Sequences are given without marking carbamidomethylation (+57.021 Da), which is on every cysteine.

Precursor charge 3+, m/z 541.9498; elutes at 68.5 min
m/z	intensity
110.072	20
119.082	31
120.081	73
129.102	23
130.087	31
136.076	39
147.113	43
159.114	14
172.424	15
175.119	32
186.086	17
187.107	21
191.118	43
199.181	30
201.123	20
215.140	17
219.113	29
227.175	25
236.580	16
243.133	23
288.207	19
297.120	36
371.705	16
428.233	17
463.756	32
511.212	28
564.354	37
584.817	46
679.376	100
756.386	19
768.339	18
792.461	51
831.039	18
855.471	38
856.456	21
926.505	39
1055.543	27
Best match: AFLEENQLDYIIR, near certain
Theoretical neutral mass: 1622.8304 Da | Error: -1.8 ppm | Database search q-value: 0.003 | From protein: Serine/threonine-protein phosphatase 5 (Ppp5c, Q60676) | Precursor neutral mass: 1622.828 Da | Residues whose order the peaks leave open: A1-F2, L3-Q7, Y10-I11
Annotated peaks:
175.119  y_1
288.207  y_2
564.354  y_4
679.376  y_5
792.461  y_6
219.113  b_2
191.118  a_2
120.081  imm(F)
136.076  imm(Y)

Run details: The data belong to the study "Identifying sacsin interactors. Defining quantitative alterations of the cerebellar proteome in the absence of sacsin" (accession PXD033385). Species in the dataset: Homo sapiens and Mus musculus. Recorded for this sample: strain: C57BL/6; material: cerebellum; genotype: Sacs knockout; extract: whole tissue lysate (8 M urea); method: Orbitrap Exploris 480. Digestion was done with trypsin. Fragmentation was carried out by HCD.